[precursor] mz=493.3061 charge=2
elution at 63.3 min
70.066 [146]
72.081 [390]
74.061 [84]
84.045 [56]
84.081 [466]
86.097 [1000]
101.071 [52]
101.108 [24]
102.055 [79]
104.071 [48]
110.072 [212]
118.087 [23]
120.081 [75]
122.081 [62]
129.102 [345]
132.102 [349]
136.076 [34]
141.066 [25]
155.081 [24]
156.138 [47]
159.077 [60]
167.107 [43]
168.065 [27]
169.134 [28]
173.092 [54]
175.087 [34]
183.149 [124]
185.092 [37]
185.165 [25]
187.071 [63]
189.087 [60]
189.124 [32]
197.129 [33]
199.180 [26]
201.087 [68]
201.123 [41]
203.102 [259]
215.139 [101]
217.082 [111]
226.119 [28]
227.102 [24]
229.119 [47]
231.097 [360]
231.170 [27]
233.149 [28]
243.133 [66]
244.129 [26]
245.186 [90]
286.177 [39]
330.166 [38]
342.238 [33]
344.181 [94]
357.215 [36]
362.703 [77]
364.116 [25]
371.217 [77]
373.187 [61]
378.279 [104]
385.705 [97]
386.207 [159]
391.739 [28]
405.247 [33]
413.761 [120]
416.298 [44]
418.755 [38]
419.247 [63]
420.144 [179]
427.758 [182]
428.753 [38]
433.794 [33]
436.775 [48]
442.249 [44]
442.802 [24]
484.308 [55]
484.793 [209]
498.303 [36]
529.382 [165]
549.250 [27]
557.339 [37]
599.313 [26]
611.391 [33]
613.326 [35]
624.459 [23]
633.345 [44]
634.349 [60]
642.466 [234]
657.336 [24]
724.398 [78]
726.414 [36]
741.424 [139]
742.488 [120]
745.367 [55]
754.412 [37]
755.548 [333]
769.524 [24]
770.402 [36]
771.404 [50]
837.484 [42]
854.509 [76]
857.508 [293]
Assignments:
86.097,immonium L/I
84.081,immonium K-NH3
72.081,immonium V
132.102,y1+
857.508,y7+
484.793,precursor-NH3++
427.758,b7++
741.424,b6+
742.488,y6+
245.186,y2+
102.055,immonium E
724.398,b6-NH3+
362.703,b6-NH3++
371.217,b6++
854.509,b7+
419.247,b7-NH3++
84.045,immonium E-H2O
837.484,b7-NH3+
418.755,b7-H2O++
498.303,int. LRVE
357.215,b3+
611.391,y5-H2O+
226.119,b2-H2O+
244.129,b2+
227.102,b2-NH3+
101.108,a1+
Peptide call: KDLRVELL [probable, 90%]; KDLRDLLL [outside chance, 5%]
Modifications: none | Theoretical neutral mass: 984.5968 Da | Precursor mass error: +0.9 ppm | Backbone bonds with an ion: 5 of 7 | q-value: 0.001 | Protein's organism: Homo sapiens | Observed mass: 984.598 Da

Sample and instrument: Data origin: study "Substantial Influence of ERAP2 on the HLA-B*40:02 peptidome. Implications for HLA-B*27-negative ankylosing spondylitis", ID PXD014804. This one is from Homo sapiens. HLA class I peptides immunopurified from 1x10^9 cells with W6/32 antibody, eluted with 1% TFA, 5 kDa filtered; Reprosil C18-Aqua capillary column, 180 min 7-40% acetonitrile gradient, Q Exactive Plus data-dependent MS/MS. Recorded for this sample: strain: HMy2.C1R transfected with HLA-B*40:02; material: B lymphoblastoid cells; extract: HLA class I-bound peptides (W6/32 immunoaffinity, acid elution). No protease was added before measurement. The technique used to fragment the peptides was HCD.